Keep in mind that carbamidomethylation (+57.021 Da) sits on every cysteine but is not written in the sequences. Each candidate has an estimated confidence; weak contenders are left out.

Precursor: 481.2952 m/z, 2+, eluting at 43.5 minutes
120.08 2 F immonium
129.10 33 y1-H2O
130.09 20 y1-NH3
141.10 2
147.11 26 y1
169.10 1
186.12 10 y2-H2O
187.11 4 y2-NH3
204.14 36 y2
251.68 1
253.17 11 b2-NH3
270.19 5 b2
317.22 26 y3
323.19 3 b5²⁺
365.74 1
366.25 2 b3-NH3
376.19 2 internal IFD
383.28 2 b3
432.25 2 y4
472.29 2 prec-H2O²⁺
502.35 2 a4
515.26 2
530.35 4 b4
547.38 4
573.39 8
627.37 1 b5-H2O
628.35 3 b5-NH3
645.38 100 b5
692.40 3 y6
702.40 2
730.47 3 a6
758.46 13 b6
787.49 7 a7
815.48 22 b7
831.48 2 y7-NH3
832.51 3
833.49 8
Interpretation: IRIFDLGK [confident]
Formula: C45H76N12O11; Monoisotopic mass: 960.5757 Da; Cleavages seen: 6 of 7; Source protein: Large ribosomal subunit protein uL16 (LOC113504531, A0A7E5WQP8); Protein positions: 31-38; Neutral mass: 960.576 Da

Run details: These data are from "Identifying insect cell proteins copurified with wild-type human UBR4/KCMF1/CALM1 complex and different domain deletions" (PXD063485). organism=Trichoplusia ni. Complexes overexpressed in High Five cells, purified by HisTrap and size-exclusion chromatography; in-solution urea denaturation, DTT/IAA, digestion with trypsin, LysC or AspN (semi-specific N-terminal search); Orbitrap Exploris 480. Recorded for this sample: strain: High Five cells; material: purified recombinant human UBR4/KCMF1/CALM1 complex with copurified insect proteins; extract: HisTrap affinity and size-exclusion purification. Digested with trypsin. Fragmentation was carried out by HCD, with Orbitrap Exploris 480 as the instrument.